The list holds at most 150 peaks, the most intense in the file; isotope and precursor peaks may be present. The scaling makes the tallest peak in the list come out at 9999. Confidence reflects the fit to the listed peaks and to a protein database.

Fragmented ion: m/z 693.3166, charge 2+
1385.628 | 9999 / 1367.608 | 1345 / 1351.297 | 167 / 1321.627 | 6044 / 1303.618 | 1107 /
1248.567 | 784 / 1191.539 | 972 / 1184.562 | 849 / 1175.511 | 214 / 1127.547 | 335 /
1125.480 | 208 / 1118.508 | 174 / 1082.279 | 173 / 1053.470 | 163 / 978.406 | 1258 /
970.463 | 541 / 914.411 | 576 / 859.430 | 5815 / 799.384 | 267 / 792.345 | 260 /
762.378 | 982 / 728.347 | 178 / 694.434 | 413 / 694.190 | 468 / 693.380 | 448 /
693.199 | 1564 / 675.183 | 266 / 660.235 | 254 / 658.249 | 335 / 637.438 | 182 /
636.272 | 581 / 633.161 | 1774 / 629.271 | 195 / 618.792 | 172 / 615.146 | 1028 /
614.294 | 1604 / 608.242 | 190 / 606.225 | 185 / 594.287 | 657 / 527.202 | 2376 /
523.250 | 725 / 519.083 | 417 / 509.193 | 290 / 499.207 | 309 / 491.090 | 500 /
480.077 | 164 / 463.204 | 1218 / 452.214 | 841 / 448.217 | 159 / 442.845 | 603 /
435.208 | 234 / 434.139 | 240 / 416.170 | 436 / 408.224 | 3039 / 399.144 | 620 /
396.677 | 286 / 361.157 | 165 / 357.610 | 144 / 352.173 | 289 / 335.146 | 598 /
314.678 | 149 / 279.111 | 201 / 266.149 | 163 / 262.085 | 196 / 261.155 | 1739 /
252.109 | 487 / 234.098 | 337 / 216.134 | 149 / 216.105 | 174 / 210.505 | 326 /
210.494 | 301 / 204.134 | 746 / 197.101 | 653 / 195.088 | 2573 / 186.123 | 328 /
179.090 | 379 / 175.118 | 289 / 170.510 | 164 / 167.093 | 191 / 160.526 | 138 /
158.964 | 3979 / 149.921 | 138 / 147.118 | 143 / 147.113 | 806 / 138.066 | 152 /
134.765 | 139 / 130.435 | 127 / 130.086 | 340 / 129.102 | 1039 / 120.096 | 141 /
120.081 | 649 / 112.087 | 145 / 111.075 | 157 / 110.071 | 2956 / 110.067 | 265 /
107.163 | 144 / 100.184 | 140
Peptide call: HGGM[Oxidation]QPPAADFGGK
Match probability: 99%
Close rivals: none close
Theoretical neutral mass: 1384.6194 Da; Precursor error: -0.5 ppm; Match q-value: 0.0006; Taxon: Nitrososphaera viennensis; Neutral mass: 1384.619 Da; Specificity: one end was not made by the enzyme
Fragment matches:
110.071 → Imm-H
111.075 → Imm-H 13C
120.081 → Imm-F
129.102 → y1-H2O
130.086 → y1-NH3
147.113 → y1
167.093 → a2
186.123 → y2-H2O
195.088 → b2
204.134 → y2
234.098 → b3-H2O
252.109 → b3
261.155 → y3
262.085 → internal-GGM[Oxidation]
266.149 → internal-PPA
335.146 → b4-CH4SO
361.157 → b7 2+
396.677 → b8 2+
399.144 → b4
408.224 → y4
452.214 → internal-PPAAD
463.204 → b5-CH4SO
499.207 → a5
509.193 → b5-H2O
523.250 → y5
527.202 → b5
594.287 → y6
728.347 → b8-CH4SO
762.378 → y8
792.345 → b8
799.384 → b9-CH4SO
859.430 → y9
914.411 → b10-CH4SO
970.463 → y10-NH3
978.406 → b10
1118.508 → b12-CH4SO
1125.480 → b11
1127.547 → y12-CH4SO
1184.562 → y13-CH4SO
1191.539 → y12
1248.567 → y13
1385.628 → p

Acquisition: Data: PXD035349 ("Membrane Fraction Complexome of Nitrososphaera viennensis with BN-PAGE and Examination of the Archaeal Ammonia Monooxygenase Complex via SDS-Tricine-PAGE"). In terms of species, the sample is from Nitrososphaera viennensis EN76. Conditions of this sample: strain: EN76; material: membrane fraction; medium: freshwater medium with ammonium chloride and pyruvate; setting: continuous bioreactor culture; extract: n-dodecyl-beta-D-maltoside solubilised membrane proteins, gel bands. Protease: trypsin. Measured on Q Exactive HF. Peaks come from MaxQuant's processed lists, in which most multiply charged fragments are given as 1+.